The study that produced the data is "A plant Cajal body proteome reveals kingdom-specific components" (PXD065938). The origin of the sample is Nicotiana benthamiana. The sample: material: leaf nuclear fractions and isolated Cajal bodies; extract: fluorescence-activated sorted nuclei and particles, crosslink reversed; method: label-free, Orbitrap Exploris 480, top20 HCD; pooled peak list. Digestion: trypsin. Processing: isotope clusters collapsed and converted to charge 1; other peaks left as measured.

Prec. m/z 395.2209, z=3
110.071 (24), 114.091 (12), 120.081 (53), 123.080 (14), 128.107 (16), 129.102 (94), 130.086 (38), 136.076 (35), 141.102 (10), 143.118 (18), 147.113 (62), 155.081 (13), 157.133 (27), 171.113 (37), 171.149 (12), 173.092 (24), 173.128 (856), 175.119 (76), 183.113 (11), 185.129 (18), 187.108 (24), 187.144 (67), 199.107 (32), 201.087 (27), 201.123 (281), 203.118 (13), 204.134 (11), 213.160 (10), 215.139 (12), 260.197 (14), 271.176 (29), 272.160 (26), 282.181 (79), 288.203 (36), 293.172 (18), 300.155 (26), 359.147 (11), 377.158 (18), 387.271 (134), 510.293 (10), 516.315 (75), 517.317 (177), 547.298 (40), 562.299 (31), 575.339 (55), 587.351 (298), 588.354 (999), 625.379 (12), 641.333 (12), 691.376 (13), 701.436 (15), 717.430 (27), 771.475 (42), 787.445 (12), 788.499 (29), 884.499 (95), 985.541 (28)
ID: TPTPGHYLGLK (confidence 90%)
Mods: none
Precursor error: +1.0 ppm
Bonds covered: 5 of 10
Observed mass: 1182.641 Da
Residues whose order the peaks leave open: T1-P2, G5-G9
Annotated peaks: 884.499: y8, 129.102: y1-H2O, 147.113: y1, 130.086: y1-NH3, 171.113: a2, 136.076: immonium Y, 199.107: b2, 985.541: y9, 272.160: a3, 300.155: b3, 110.071: immonium H, 260.197: y2, 787.445: y7